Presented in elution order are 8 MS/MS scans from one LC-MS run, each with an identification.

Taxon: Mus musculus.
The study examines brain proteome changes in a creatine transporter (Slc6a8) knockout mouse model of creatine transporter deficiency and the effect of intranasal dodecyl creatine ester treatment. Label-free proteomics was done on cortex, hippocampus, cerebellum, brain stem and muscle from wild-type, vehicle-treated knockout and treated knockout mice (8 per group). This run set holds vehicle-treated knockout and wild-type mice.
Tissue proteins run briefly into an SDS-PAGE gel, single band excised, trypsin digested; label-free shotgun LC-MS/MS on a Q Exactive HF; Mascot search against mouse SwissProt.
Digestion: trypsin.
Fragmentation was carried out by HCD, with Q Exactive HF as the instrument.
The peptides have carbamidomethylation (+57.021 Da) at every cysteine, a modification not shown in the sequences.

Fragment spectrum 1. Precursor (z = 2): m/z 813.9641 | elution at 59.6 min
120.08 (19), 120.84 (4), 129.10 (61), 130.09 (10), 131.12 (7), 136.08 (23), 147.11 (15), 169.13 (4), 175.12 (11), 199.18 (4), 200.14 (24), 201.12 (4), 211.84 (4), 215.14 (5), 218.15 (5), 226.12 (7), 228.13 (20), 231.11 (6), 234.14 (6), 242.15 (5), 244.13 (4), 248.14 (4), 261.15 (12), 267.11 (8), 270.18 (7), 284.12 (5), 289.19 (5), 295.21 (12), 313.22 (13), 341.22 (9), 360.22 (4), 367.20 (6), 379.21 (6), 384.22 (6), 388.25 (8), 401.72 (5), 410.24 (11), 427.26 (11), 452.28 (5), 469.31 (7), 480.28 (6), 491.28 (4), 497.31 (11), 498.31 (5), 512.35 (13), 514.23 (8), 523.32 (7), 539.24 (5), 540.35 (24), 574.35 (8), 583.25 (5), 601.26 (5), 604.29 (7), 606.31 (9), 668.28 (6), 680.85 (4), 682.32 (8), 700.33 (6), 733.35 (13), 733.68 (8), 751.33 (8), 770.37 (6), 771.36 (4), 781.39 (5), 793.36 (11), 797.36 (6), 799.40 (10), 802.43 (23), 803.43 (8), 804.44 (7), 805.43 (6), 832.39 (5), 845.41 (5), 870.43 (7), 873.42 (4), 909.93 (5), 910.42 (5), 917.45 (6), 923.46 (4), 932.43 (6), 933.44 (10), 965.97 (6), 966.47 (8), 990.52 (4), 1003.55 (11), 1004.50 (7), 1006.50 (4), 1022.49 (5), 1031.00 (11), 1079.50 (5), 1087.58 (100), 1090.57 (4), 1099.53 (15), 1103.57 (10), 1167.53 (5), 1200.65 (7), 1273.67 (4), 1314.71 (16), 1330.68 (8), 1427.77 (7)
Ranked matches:
1) AKINIPADMVSVVAAK | 0.99
Modifications: none
Explained intensity: 44%
Protein: Nebulin (Neb, A0A571BF58)
Observed mass: 1625.914 Da
Order not fixed by the main ion series: A1-K2, A7-V10, S11-V12
Assigned peaks:
- 147.11: y1
- 218.15: y2
- 289.19: y3
- 388.25: y4
- 574.35: y6
- 990.52: y10
- 1087.58: y11
- 1200.65: y12
- 1314.71: y13
- 1427.77: y14
- 200.14: b2
- 313.22: b3
- 427.26: b4
- 540.35: b5
- 129.10: y1-H2O
- 130.09: y1-NH3
- 201.12: y2-NH3
- 295.21: b3-H2O
- 410.24: b4-NH3
- 523.32: b5-NH3
- 512.35: a5
- 242.15: VAA internal
- 270.18: VVA internal
- 284.12: PAD internal
- 341.22: INI internal
- 469.31: KINI internal
- 514.23: PADMV internal
- 601.26: PADMVS internal

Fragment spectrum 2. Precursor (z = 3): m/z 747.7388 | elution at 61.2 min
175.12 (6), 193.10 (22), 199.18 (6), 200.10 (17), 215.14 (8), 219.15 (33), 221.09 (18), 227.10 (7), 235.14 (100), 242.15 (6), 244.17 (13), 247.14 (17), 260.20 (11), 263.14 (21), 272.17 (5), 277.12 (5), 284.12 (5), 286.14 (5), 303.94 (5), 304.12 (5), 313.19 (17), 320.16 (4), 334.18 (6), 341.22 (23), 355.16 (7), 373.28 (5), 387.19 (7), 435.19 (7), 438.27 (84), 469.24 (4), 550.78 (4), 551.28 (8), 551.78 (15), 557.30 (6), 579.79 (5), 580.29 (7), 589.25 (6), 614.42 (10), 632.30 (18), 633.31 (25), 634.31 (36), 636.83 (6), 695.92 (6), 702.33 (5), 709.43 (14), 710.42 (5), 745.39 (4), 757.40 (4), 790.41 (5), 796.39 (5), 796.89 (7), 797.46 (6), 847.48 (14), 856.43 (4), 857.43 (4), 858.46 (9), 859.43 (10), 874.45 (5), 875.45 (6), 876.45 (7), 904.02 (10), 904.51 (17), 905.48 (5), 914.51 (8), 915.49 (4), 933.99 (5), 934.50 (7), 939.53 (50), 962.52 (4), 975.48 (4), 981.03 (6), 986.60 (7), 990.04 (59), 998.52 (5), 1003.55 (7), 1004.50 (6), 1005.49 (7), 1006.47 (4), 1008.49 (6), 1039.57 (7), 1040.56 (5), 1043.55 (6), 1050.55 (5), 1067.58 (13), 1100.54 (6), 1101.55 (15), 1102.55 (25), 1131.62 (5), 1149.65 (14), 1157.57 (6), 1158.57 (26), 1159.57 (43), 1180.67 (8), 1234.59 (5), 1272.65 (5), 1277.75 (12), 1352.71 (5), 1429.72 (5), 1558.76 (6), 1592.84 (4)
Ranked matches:
1) YVGDITSDIKYKEDLQILK | 0.99
Modifications: none
Explained intensity: 27%
Protein: Nebulin (Neb, A0A571BF58)
Observed mass: 2240.195 Da
Order not fixed by the main ion series: T6-D8, Y11-D14, L15-Q16, L18-K19
Assigned peaks:
- 260.20: y2
- 373.28: y3
- 614.42: y5
- 1149.65: y9
- 1277.75: y10
- 695.92: y11(2+)
- 847.48: y14(2+)
- 904.02: y15(2+)
- 990.04: y17(2+)
- 1039.57: y18(2+)
- 263.14: b2
- 320.16: b3
- 435.19: b4
- 981.03: y17-H2O(2+)
- 235.14: a2
- 286.14: GDI internal
- 304.12: TSD internal
- 387.19: GDIT internal
- 904.51: y15(2+)+i

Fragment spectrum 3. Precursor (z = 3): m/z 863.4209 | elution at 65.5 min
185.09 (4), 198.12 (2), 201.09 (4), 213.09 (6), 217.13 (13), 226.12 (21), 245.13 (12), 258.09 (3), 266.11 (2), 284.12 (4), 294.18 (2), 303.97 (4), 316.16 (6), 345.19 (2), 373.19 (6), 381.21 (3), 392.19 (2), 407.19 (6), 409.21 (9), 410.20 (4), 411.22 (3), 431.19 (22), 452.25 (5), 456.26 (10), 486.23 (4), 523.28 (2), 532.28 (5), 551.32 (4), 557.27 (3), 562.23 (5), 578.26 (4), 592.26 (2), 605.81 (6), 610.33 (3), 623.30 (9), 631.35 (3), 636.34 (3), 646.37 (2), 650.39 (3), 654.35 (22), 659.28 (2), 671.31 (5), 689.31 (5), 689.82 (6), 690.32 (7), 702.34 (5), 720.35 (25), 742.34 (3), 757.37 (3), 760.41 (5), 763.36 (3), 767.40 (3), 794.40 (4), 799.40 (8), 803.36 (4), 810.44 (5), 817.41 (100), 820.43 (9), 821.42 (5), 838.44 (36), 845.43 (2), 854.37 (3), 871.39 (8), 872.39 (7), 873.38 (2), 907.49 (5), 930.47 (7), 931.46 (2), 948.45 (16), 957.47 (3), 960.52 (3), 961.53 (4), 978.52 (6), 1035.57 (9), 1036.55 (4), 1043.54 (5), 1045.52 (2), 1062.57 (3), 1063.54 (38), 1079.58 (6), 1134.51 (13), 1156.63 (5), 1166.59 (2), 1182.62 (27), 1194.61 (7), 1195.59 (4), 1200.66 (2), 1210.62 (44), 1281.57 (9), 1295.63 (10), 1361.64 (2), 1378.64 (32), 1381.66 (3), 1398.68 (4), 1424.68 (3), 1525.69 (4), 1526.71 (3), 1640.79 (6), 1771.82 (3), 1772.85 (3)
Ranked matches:
1) VRAEPTPSPQFPFADMPPPDTYK | 0.99
Modifications: none
Explained intensity: 73%
Protein: Titin (Ttn, A2ASS6)
Observed mass: 2587.241 Da
Order not fixed by the main ion series: V1-E4, P5-T6, P7-S8, P9-Q10, A14-D15, P19-D20, T21-K23
Assigned peaks:
- 411.22: y3
- 623.30: y5
- 720.35: y6
- 817.41: y7
- 409.21: y7(2+)
- 948.45: y8
- 1134.51: y10
- 1281.57: y11
- 1378.64: y12
- 689.82: y12(2+)
- 1525.69: y13
- 763.36: y13(2+)
- 456.26: b4
- 654.35: b6
- 838.44: b8
- 1063.54: b10
- 532.28: b10(2+)
- 1210.62: b11
- 605.81: b11(2+)
- 1640.79: b15
- 1771.82: b16
- 702.34: y6-H2O
- 799.40: y7-H2O
- 636.34: b6-H2O
- 820.43: b8-H2O
- 821.42: b8-NH3
- 1045.52: b10-H2O
- 523.28: b10-H2O(2+)
- 810.44: a8
- 1182.62: a11
- 185.09: PS internal
- 198.12: PQ-CO internal
- 201.09: AE internal
- 213.09: PD internal
- 217.13: FP-CO internal
- 226.12: PQ internal
- 245.13: FP internal
- 316.16: PFA internal
- 373.19: PQF internal
- 407.19: PPPD internal
- 410.20: PSPQ internal
- 431.19: PFAD internal
- 557.27: PSPQF internal
- 562.23: PFADM internal
- 659.28: PFADMP internal
- 690.32: y12(2+)+i

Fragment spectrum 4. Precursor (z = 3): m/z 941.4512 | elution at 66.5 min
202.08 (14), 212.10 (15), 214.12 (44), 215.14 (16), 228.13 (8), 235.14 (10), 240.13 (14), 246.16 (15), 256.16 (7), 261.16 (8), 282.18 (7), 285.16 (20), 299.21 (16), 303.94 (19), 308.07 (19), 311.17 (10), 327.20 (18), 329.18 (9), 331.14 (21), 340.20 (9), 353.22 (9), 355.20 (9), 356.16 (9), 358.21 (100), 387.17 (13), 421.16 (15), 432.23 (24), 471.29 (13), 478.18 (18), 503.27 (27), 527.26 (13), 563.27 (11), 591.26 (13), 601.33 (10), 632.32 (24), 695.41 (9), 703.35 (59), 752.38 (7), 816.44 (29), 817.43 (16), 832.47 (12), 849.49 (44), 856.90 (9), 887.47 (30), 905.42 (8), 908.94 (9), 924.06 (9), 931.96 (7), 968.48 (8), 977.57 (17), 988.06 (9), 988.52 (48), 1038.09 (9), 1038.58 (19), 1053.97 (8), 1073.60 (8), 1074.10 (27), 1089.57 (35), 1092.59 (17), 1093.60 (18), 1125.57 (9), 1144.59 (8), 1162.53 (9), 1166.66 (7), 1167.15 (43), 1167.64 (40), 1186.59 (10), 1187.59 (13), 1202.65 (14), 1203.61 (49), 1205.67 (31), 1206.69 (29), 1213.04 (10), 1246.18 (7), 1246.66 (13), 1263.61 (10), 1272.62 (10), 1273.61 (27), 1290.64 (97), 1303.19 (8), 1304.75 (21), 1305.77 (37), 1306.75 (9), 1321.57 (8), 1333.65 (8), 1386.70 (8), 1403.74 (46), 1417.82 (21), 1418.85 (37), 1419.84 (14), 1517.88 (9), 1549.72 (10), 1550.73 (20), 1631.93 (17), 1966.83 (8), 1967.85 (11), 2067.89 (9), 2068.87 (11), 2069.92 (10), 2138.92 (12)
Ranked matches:
1) AAALATGCTVDIESEAHDYYNVIPNK | 0.90
Modifications: only the fixed ones
Explained intensity: 16%
Protein: Xaa-Arg dipeptidase (Pm20d2, A3KG59)
Observed mass: 2821.332 Da
Order not fixed by the main ion series: G7-E13, S14-E15, A16-H17, D18-Y20, N21-V22, N25-K26
Assigned peaks:
- 261.16: y2
- 358.21: y3
- 471.29: y4
- 1125.57: y9
- 1333.65: y11
- 1549.72: y13
- 1162.53: y20(2+)
- 1213.04: y21(2+)
- 214.12: b3
- 327.20: b4
- 1273.61: b13
- 2138.92: b20
- 340.20: y3-H2O
- 299.21: a4

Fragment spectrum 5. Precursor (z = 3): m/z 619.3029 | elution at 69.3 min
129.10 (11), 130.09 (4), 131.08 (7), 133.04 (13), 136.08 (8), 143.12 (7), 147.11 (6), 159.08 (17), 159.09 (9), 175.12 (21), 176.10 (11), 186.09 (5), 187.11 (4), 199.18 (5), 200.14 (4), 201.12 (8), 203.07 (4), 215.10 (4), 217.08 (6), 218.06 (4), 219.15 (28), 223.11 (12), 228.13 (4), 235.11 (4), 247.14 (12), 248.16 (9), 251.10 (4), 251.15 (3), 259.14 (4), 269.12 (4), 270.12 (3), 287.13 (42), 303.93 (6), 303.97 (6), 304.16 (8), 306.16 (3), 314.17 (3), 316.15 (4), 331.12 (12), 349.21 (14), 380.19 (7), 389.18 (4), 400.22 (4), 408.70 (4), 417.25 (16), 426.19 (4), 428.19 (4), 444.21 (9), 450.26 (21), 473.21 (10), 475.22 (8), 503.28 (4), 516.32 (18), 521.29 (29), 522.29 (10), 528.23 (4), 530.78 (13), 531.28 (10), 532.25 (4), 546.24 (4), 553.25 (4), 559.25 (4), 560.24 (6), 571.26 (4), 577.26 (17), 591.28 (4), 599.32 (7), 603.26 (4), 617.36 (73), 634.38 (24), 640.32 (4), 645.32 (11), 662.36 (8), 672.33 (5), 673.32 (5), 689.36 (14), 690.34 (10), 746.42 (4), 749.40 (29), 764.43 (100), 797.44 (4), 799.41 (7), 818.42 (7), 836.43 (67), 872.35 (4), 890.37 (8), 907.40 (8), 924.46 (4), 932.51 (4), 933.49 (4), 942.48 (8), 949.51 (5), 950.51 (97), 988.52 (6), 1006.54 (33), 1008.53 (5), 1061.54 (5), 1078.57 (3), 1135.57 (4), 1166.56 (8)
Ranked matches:
1) VFSENLCGLSDLATTTK | 0.90
Modifications: only the fixed ones
Explained intensity: 34%
Protein: Myosin-binding protein H (Mybph, P70402)
Observed mass: 1854.887 Da
Order not fixed by the main ion series: V1-F2, S3-N5
Assigned peaks:
- 147.11: y1
- 248.16: y2
- 349.21: y3
- 450.26: y4
- 521.29: y5
- 634.38: y6
- 749.40: y7
- 836.43: y8
- 949.51: y9
- 1006.54: y10
- 1166.56: y11
- 247.14: b2
- 577.26: b5
- 690.34: b6
- 907.40: b8
- 129.10: y1-H2O
- 130.09: y1-NH3
- 503.28: y5-H2O
- 818.42: y8-H2O
- 988.52: y10-H2O
- 559.25: b5-H2O
- 672.33: b6-H2O
- 673.32: b6-NH3
- 890.37: b8-NH3
- 219.15: a2
- 316.15: LSD internal
- 444.21: SENL internal
- 133.04: Imm-C(cam)
Likely co-fragmented peptide: TGQWFTVLER, charge 2, m/z 618.82; its peaks: b2 159.08, y1 175.12, b3 287.13, y2 304.16, y3 417.25, b4 473.21, y4 516.32, y5 617.36, y6 764.43, y7 950.51

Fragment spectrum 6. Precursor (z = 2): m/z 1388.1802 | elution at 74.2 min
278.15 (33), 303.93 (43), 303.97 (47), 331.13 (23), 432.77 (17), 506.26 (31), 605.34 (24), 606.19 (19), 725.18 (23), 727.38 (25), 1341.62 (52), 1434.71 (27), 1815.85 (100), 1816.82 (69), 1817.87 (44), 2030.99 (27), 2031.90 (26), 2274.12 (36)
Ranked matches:
1) SSITLGWSKPVYDGGSDVTGYVVEMK | 0.90
Modifications: none
Explained intensity: 53%
Protein: Titin (Ttn, A2ASS6)
Observed mass: 2774.346 Da
Order not fixed by the main ion series: S1-L5, G6-W7, S8-K9, P10-D13, G14-Y21, V23-E24, M25-K26
Assigned peaks:
- 278.15: y2
- 506.26: y4
- 605.34: y5
- 1341.62: y13
- 1815.85: y17
- 2030.99: y19
- 2274.12: y21
- 1434.71: b13
- 727.38: b7-H2O

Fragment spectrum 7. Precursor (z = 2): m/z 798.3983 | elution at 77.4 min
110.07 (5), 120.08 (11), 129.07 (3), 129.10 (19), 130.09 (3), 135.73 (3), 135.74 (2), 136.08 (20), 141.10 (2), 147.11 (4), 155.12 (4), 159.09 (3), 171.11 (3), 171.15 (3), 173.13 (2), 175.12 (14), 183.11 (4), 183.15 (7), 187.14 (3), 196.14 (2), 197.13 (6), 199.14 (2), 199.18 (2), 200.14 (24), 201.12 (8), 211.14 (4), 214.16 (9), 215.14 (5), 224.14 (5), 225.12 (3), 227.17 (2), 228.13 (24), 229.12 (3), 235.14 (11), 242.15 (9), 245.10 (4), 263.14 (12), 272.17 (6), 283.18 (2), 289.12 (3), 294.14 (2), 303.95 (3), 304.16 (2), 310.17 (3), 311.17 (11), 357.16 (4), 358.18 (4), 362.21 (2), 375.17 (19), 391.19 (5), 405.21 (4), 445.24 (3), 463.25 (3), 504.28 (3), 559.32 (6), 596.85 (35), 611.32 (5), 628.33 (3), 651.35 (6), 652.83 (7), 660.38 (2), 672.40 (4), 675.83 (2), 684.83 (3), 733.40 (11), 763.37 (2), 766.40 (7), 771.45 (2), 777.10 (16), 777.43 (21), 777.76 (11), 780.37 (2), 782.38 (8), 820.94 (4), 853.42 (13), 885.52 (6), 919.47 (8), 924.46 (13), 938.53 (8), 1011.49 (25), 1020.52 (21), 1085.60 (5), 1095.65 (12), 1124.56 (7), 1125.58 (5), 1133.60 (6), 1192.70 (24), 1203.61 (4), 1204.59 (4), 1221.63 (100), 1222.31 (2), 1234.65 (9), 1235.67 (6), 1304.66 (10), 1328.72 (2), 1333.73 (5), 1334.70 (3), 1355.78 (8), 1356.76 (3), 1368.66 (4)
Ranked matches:
1) NIM[+15.9949]PLSAAMFLSER | 0.99
Modifications: oxidation on M3
Explained intensity: 42%
Protein: Ryanodine receptor 1 (Ryr1, E9PZQ0)
Observed mass: 1594.782 Da
Order not fixed by the main ion series: N1-I2
Assigned peaks:
- 175.12: y1
- 304.16: y2
- 391.19: y3
- 504.28: y4
- 651.35: y5
- 782.38: y6
- 853.42: y7
- 924.46: y8
- 1011.49: y9
- 1124.56: y10
- 1221.63: y11
- 611.32: y11(2+)
- 1368.66: y12
- 684.83: y12(2+)
- 228.13: b2
- 375.17: b3
- 1203.61: y11-H2O
- 1204.59: y11-NH3
- 1304.66: y12-CH4SO
- 652.83: y12-CH4SO(2+)
- 675.83: y12-H2O(2+)
- 311.17: b3-CH4SO
- 357.16: b3-H2O
- 200.14: a2
- 766.40: parent-CH4SO(2+)
- 358.18: IM[+15.9949]P internal
- 120.08: Imm-F

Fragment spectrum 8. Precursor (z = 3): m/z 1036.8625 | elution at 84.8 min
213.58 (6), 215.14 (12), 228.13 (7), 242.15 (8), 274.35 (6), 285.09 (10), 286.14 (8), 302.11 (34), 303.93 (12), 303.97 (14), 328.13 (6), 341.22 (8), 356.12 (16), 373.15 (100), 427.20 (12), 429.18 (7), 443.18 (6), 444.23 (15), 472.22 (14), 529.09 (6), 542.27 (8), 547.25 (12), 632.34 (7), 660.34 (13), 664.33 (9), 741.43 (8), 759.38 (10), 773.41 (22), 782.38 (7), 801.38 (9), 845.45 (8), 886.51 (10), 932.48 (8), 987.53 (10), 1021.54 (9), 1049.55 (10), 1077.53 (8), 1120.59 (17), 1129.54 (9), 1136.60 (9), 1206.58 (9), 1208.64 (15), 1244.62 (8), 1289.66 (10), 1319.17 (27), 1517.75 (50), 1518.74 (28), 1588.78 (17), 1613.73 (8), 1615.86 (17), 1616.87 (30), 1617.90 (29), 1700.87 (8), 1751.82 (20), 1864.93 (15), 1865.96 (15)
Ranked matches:
1) WDAVPGATGYLILYAPLTEGLAGDEKEMK | 0.90
Modifications: none
Explained intensity: 45%
Protein: Collagen alpha-1(XIV) chain (Col14a1, Q80X19)
Observed mass: 3107.566 Da
Order not fixed by the main ion series: W1-D2, P5-I12, P16-T18, G20-D24, E25-K29
Assigned peaks:
- 664.33: y5
- 1077.53: y10
- 1206.58: y11
- 1517.75: y14
- 759.38: y14(2+)
- 1588.78: y15
- 1751.82: y16
- 1864.93: y17
- 1319.17: y25(2+)
- 302.11: b2
- 373.15: b3
- 472.22: b4
- 1244.62: b12
- 444.23: a4
- 242.15: GLA internal
- 286.14: DAV internal
- 547.25: PGATGY internal